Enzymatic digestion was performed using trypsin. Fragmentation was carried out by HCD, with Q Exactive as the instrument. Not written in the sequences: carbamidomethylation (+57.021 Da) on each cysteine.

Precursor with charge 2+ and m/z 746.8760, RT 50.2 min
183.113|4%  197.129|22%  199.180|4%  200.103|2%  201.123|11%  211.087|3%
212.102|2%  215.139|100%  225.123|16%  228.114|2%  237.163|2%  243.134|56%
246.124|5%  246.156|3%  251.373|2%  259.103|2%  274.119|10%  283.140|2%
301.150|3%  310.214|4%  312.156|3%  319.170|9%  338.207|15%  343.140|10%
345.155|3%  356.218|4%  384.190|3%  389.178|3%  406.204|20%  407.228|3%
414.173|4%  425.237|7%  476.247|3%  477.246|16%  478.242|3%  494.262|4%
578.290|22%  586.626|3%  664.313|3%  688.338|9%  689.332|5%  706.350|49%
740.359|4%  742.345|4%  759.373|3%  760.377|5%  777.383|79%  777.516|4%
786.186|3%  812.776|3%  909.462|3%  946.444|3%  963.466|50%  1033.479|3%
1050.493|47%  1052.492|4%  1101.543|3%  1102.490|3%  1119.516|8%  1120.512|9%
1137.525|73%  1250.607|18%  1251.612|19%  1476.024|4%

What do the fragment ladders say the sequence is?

The precursor, m/z 746.8760 with charge state 2+, has neutral mass 1491.737 Da.

Start at 19.018 (water plus a proton) and follow the y series from the C-terminus:
y 319.170: +300.152 = a stretch of undetermined residues
y 406.204: +87.034 = S
y 477.246: +71.042 = A
y 578.290: +101.044 = T
y 706.350: +128.060 = Q
y 777.383: +71.033 = A
y 963.466: +186.083 = W
y 1050.493: +87.027 = S
y 1137.525: +87.032 = S
y 1250.607: +113.082 = L/I
MH+ - last y ion: 242.14 = a gap consistent with E + L/I, or K + N

b series, read from the N-terminus, beginning at a proton (1.007):
b2 243.134: +242.127 = a gap consistent with E + L/I, or K + N
b3 356.218: +113.084 = L/I

Reading, N- to C-terminus: <gap 242.127>LSSWAQTAS<gap 300.152> (unresolved stretches are given as masses). L = Leu or Ile.

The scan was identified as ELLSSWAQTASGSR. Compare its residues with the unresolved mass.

EL accounts for the 242.127 gap (calc. 242.127).
GSR accounts for the 300.152 gap (calc. 300.155).
Whole peptide: calculated 1491.732 Da, measured 1491.737.

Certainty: 99%
Interpreted peaks: y(3) +GSR = 319.170, y(4) +S = 406.204, y(5) +A = 477.246, y(6) +T = 578.290, y(7) +Q = 706.350, y(8) +A = 777.383, y(9) +W = 963.466, y(10) +S = 1050.493, y(11) +S = 1137.525, y(12) +L = 1250.607, b(2) +EL = 243.134, b(3) +L = 356.218, y(4)-17 = 389.178, y(7)-18 = 688.338, y(8)-18 = 759.373, y(9)-17 = 946.444, y(10)-17 = 1033.479, y(11)-18 = 1119.516, y(11)-17 = 1120.512, b(2)-18 = 225.123, b(3)-18 = 338.207, b(4)-18 = 425.237, a(2) = 215.139, internal-LS-18 = 183.113, internal-AQ = 200.103, internal-LS = 201.123, internal-SW-28 = 246.124, internal-SW = 274.119, internal-AQT-18 = 283.140, internal-AQT = 301.150, internal-SWA = 345.155, y(12) M+1 = 1251.612